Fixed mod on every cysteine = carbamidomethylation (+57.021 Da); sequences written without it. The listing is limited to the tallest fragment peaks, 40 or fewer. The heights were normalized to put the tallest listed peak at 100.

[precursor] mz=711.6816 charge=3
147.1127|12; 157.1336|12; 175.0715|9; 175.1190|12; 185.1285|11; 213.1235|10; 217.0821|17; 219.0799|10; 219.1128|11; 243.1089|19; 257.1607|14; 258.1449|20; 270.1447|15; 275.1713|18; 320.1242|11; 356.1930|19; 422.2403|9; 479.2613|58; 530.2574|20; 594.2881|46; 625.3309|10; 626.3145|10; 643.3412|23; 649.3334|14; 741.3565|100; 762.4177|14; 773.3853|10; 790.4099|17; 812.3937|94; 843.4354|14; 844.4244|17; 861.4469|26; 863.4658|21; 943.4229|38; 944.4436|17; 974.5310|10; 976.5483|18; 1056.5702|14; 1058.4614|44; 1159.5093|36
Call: SSLNQLFALTN(+0.98)MAFDGFQK, almost certain, 99%
Modifications: deamidation on N11 | Monoisotopic mass: 2132.0248 Da | Precursor error: -0.9 ppm | Explained intensity: 83% | Bonds covered: 14 of 18 | Protein: Phasin (PHA-granule associated protein) (phaP3, Q0K9Q2) | Residues: 15-33 | Residues the ladder does not order: L3-Q5, N11-M12
Fragment assignments:
147.1127	y1
157.1336	internal AL-CO
175.0715	b2
185.1285	internal AL
217.0821	internal TN(+0.98)
219.1128	internal FA
243.1089	internal NQ
257.1607	y2-H2O
258.1449	y2-NH3
270.1447	b3-H2O
275.1713	y2
320.1242	internal FDG
356.1930	internal LNQ
422.2403	y3
479.2613	y4
530.2574	b5
594.2881	y5
625.3309	b6-H2O
626.3145	b6-NH3
643.3412	b6
741.3565	y6
762.4177	a7
773.3853	b7-NH3
790.4099	b7
812.3937	y7
843.4354	b8-H2O
844.4244	b8-NH3
861.4469	b8
974.5310	b9
1058.4614	y9
1159.5093	y10

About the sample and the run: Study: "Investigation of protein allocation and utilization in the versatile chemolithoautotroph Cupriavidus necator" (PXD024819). Derived from Cupriavidus necator H16. Sample conditions: strain: H16 (DSM 428); genome: GCA_000009285.2; material: whole cells; setting: chemostat steady state; medium: minimal medium, ammonium limitation (fructose carbon source); dilution rate: 0.25 per hour. Protein cleavage by trypsin. Fragmentation: HCD; instrument: Q Exactive HF.